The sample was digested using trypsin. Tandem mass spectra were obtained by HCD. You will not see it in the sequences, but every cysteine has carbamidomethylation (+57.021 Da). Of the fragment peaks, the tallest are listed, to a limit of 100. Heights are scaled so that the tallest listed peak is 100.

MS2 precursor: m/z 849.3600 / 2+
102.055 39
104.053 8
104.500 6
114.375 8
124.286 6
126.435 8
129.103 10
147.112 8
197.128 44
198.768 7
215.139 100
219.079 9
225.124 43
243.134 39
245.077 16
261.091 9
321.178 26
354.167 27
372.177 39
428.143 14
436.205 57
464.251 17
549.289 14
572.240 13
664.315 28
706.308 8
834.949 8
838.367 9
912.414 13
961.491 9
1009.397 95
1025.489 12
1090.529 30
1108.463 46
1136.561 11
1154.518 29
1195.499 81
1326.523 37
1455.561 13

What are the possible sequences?
  EIEMSVDDDDIN(+0.98)SSK: 0.99

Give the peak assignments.
102.06 -> a1 | 104.05 -> imm. M | 129.10 -> y1-H2O | 147.11 -> y1 | 215.14 -> a2 | 219.08 -> internal-MS | 225.12 -> b2-H2O | 243.13 -> b2 | 261.09 -> internal-EM | 321.18 -> y3 | 354.17 -> b3-H2O | 372.18 -> b3 | 436.21 -> y4 | 549.29 -> y5 | 572.24 -> b5-H2O | 664.32 -> y6 | 1009.40 -> y9 | 1108.46 -> y10 | 1195.50 -> y11 | 1326.52 -> y12

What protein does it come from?
Anillin (ANLN, Q9NQW6), residues 549 to 563.

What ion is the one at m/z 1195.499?
The signal at m/z 1195.499 is annotated y11: the last 11 residues (SVDDDDINSSK), charge 1+.

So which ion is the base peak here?
m/z 215.139 represents a2, namely the first 2 residues (EI), charge 1+, minus CO.